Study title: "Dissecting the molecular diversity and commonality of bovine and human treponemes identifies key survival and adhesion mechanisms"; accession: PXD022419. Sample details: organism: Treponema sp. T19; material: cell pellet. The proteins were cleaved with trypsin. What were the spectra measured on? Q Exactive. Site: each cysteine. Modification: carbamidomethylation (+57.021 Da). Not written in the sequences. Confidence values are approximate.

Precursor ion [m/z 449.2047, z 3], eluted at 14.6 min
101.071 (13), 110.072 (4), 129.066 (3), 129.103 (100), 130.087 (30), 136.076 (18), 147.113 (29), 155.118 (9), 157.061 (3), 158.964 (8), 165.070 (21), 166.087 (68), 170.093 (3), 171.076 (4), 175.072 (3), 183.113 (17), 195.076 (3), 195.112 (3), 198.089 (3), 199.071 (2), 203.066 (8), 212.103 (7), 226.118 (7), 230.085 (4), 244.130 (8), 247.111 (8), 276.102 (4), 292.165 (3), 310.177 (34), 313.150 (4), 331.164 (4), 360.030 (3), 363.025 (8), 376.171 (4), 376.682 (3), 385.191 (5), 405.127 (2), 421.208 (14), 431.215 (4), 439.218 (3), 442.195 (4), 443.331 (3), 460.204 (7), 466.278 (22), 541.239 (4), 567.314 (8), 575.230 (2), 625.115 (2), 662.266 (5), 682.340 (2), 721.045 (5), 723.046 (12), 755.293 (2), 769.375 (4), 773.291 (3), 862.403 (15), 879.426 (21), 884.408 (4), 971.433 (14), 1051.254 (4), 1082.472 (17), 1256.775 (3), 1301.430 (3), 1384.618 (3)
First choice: VM(ox)QSDSDKEYK (confident)
Modifications: oxidation on M2 | Elemental formula: C55H88N14O23S | Monoisotopic mass: 1344.5867 Da | Mass error: +4.1 ppm | Intensity explained: 53% | Backbone bonds with an ion: 9 of 10 | Measured neutral mass: 1344.592 Da
Explained peaks: y1 +K at 147.113 | y2 +Y at 310.177 | y3 +E at 439.218 | y4 +K at 567.314 | y5 +D at 682.340 | y6 +S at 769.375 | y6^2+ at 385.191 | y7 +D at 884.408 | y8 +S at 971.433 | b2 +VM(ox) at 247.111 | y1-18 at 129.103 | y1-17 at 130.087 | y2-18 at 292.165 | y3-18 at 421.208 | y6-17^2+ at 376.682 | y9-17 at 1082.472 | y9-18^2+ at 541.239 | b2-64 at 183.113 | internal SDK-18 at 313.150 | internal SDK at 331.164 | internal SDSD at 405.127 | internal SDKE at 460.204 | Q immonium at 101.071 | Y immonium at 136.076